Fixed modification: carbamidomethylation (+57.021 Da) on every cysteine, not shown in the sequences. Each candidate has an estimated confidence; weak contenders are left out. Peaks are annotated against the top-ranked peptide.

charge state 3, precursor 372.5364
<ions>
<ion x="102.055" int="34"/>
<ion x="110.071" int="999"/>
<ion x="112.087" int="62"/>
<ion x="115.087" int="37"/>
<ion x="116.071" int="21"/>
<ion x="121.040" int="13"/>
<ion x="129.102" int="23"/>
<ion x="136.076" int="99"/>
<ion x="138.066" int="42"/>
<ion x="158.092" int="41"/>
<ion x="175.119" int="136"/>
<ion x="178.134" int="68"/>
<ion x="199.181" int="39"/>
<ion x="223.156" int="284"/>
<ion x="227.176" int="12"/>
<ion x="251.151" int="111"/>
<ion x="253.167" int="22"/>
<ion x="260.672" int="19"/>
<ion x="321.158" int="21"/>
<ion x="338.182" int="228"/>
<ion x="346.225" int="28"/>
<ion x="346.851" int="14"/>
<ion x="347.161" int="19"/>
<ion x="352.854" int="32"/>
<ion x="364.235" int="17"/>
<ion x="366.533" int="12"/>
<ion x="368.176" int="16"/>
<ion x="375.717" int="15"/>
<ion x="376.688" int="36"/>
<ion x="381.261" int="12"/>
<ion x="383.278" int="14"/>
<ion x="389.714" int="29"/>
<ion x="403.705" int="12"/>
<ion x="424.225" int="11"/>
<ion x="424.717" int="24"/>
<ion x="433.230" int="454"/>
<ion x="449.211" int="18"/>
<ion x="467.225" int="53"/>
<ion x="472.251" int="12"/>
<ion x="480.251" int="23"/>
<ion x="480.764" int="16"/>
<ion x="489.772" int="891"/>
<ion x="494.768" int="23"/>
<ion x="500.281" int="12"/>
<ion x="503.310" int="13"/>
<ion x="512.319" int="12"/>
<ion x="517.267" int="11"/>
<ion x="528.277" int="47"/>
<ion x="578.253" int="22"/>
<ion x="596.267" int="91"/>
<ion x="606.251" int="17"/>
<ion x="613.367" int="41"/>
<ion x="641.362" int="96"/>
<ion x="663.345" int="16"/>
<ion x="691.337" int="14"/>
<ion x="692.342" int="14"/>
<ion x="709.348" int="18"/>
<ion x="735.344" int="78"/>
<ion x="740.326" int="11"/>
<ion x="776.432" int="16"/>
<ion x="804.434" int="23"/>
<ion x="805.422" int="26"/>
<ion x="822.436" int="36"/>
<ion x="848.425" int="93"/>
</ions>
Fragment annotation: 102.055 E immonium, 110.071 H immonium, 112.087 R-NH3 immonium, 136.076 Y immonium, 158.092 y1-NH3, 175.119 y1, 199.181 IL-CO internal, 223.156 a2, 227.176 IL internal, 251.151 b2, 260.672 b4++, 321.158 y2-NH3, 338.182 y2, 346.225 b3-H2O, 364.235 b3, 366.533 precursor-H2O+++, 368.176 y5-NH3++, 376.688 y5++, 383.278 ILR internal, 389.714 b6++, 424.225 y6-H2O++, 424.717 y6-NH3++, 433.230 y6++, 449.211 y3-H2O, 467.225 y3, 480.764 y7-H2O++, 489.772 y7++, 503.310 b4-NH3, 512.319 ILRE internal, 528.277 LREE internal, 578.253 y4-H2O, 596.267 y4, 735.344 y5-NH3, 848.425 y6-NH3
Peptide call: HILREEYR
How sure: 0.99
Modifications: none
Molecular formula: C49H78N16O14
Monoisotopic mass: 1114.5883 Da
Precursor mass error: -0.9 ppm
Explained intensity: 85%
Bonds covered: 7 of 7
Order not fixed by the main ion series: none

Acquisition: Conditions of this sample: organism: Blastocrithidia nonstop; strain: p57; material: cells; extract: tryptic peptides (FASP). Peptides were generated by digestion with trypsin. Acquisition details: instrument LTQ Orbitrap Elite, fragmentation HCD.